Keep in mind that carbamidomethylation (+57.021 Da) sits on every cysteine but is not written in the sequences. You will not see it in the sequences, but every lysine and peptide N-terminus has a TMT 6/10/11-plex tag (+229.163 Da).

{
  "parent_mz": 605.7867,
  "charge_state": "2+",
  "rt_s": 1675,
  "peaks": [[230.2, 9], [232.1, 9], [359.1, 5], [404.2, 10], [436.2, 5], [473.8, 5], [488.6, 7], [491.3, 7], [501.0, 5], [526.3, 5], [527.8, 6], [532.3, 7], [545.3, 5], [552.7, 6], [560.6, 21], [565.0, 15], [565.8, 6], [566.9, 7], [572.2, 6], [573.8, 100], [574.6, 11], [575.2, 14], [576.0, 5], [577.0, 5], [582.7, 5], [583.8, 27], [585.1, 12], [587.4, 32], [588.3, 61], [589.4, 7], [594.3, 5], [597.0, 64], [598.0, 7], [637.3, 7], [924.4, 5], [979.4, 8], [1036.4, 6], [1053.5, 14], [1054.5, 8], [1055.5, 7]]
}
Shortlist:
#1 GTGENSTCR: strong
Modifications: only the fixed ones; Intensity explained: 15%; Cleavages seen: 4 of 8; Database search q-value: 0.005; Protein's organism: Homo sapiens
Fragment assignments: 436.2 (y3 +TCR) | 637.3 (y5 +NS) | 924.4 (y8 +TGE) | 1036.4 (b8) | 597.0 (precursor-H2O 2+)

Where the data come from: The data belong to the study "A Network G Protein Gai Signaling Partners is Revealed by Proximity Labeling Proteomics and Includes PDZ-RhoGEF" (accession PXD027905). The analysed material came from Homo sapiens. The protease used was trypsin. Fragmentation: CID; instrument: Orbitrap Fusion. Low-resolution MS/MS; allow 0.5 m/z on fragment masses.